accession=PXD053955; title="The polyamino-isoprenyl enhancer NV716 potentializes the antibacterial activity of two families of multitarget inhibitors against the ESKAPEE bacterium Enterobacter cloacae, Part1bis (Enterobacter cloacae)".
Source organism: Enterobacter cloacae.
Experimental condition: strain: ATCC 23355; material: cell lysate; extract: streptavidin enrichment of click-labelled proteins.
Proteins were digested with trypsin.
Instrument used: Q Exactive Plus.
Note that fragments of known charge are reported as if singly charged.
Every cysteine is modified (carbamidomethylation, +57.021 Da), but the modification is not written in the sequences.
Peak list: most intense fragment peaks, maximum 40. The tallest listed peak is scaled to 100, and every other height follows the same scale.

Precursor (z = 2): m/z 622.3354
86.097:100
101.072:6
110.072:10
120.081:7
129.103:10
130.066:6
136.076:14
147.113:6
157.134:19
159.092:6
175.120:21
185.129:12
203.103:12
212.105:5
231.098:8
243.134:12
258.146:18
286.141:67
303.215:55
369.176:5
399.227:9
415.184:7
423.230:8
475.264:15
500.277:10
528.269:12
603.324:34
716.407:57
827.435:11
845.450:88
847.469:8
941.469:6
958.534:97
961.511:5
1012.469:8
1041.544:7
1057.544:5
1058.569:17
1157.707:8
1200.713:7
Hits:
1. DGIIEIQGDKR, almost certain
Calculated monoisotopic mass: 1242.6568 Da | Mass error: -0.5 ppm | Share of listed intensity explained: 76% | Order not fixed by the main ion series: D1-I3, G8-D9
Peak annotations:
86.097:100 (immonium L/I)
101.072:6 (immonium Q)
110.072:10 (?)
120.081:7 (?)
129.103:10 (?)
130.066:6 (?)
136.076:14 (?)
147.113:6 (?)
157.134:19 (?)
159.092:6 (?)
175.120:21 (y(1))
185.129:12 (?)
203.103:12 (?)
212.105:5 (?)
231.098:8 (?)
243.134:12 (int IE)
258.146:18 (a(3))
286.141:67 (b(3))
303.215:55 (y(2))
369.176:5 (?)
399.227:9 (b(4))
415.184:7 (?)
423.230:8 (y(7)(2+))
475.264:15 (y(4))
500.277:10 (a(5))
528.269:12 (b(5))
603.324:34 (y(5))
716.407:57 (y(6))
827.435:11 (y(7)-H2O)
845.450:88 (y(7))
847.469:8 (?)
941.469:6 (b(9))
958.534:97 (y(8))
961.511:5 (?)
1012.469:8 (?)
1041.544:7 (?)
1057.544:5 (?)
1058.569:17 (?)
1157.707:8 (?)
1200.713:7 (?)